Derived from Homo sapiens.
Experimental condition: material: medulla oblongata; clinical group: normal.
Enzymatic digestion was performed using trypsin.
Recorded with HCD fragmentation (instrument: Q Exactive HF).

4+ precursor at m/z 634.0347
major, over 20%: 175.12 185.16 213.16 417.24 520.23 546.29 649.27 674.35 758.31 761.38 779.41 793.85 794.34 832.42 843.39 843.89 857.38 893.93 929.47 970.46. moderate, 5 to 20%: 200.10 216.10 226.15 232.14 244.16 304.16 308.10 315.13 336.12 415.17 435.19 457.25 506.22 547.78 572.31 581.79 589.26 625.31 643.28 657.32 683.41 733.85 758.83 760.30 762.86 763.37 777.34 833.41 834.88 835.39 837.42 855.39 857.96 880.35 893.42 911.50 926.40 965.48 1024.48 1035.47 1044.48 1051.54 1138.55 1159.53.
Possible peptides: {"C[Carbamidomethyl]FEKN[Deamidated]EAIQAAHDAVAQEGQC[Carbamidomethyl]R": 0.85}
Elemental formula: C103H161N33O38S2 | Calculated mass: 2532.1122 Da | Backbone bonds with an ion: 8 of 21 | Precursor neutral mass: 2532.110 Da | Order taken from the database: C1-F2, E3-A7, I8-A14, G19-C21
Peak identities:
m/z 175.12: y1
m/z 308.10: b2
m/z 520.23: y4
m/z 649.27: y5
m/z 760.30: y6-NH3
m/z 777.34: y6
m/z 793.85: b14++
m/z 834.88: b15-NH3++
m/z 835.39: b15-NH3++ isotope
m/z 843.39: b15++
m/z 880.35: b7